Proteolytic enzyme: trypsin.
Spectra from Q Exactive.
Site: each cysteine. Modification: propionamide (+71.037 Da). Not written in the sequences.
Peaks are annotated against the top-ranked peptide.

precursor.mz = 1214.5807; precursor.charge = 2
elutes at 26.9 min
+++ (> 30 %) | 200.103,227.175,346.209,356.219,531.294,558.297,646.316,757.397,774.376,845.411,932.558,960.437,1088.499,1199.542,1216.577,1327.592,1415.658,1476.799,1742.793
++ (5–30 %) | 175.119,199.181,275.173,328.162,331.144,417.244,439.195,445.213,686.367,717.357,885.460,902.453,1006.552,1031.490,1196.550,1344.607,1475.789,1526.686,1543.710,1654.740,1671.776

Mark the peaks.
275.173 = y2, 346.209 = y3, 417.244 = y4, 531.294 = y5, 646.316 = y6, 717.357 = y7, 774.376 = y8, 845.411 = y9, 960.437 = y10, 1031.490 = y11, 1088.499 = y12, 1216.577 = y13, 1344.607 = y14, 1415.658 = y15, 1543.710 = y16, 1671.776 = y17, 1742.793 = y18, 227.175 = b2, 356.219 = b3, 558.297 = b5, 686.367 = b6, 757.397 = b7, 885.460 = b8, 1199.542 = y13-NH3, 1327.592 = y14-NH3, 1526.686 = y16-NH3, 1654.740 = y17-NH3, 199.181 = a2, 200.103 = int AQ, 328.162 = int QAQ, 331.144 = int MAQ, 445.213 = int LEMA

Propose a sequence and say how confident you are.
{"LLEMAQAQQAQQGADAGADNAAQK": "99%"}